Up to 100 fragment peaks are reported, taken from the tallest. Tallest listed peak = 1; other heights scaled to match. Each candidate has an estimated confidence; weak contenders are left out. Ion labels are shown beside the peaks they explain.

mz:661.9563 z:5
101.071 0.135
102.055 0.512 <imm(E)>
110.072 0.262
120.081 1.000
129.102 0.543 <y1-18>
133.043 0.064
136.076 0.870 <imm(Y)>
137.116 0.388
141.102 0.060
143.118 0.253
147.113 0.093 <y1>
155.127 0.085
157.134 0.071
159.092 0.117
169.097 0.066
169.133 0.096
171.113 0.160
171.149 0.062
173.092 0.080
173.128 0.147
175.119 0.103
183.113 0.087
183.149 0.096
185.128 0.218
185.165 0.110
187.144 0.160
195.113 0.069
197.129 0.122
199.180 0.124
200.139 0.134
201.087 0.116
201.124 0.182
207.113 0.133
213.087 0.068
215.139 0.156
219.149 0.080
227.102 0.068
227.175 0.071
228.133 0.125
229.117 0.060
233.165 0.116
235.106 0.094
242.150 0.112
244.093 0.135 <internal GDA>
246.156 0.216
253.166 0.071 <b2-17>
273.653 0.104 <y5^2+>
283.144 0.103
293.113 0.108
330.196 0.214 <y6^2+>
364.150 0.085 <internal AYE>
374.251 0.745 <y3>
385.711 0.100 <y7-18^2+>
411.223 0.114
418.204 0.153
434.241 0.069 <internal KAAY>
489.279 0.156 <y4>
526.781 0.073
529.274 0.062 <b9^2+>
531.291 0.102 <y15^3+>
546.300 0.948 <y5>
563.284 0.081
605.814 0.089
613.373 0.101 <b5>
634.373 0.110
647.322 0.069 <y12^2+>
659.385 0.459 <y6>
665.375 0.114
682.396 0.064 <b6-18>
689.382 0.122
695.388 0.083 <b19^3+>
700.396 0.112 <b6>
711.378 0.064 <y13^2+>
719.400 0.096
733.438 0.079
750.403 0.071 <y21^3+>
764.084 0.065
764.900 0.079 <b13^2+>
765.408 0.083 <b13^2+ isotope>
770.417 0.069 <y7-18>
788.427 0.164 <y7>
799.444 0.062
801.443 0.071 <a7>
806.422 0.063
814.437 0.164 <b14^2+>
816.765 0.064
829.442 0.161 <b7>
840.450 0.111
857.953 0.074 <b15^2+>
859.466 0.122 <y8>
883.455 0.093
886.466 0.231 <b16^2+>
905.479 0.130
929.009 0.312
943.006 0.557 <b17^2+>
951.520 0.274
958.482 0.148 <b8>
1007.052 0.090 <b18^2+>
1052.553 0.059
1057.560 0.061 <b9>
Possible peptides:
- LRITESEEVVSREVSGIKAAYEAELGDARK (almost certain)
Elemental formula: C141H237N41O50
Theoretical neutral mass: 3304.7263 Da
Precursor mass error: +5.7 ppm
Backbone bonds with an ion: 19 of 29
Organism: Homo sapiens
Neutral mass: 3304.745 Da

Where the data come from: Organism(s): Homo sapiens. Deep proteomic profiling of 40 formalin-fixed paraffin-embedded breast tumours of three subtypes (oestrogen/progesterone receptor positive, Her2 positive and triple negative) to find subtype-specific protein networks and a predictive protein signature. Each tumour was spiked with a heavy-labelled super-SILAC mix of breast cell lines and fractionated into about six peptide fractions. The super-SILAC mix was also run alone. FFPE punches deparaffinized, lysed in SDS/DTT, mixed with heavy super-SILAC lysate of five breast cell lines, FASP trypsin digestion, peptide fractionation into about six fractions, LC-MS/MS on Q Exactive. The peptides come from proteins digested with trypsin. Fragmentation = HCD.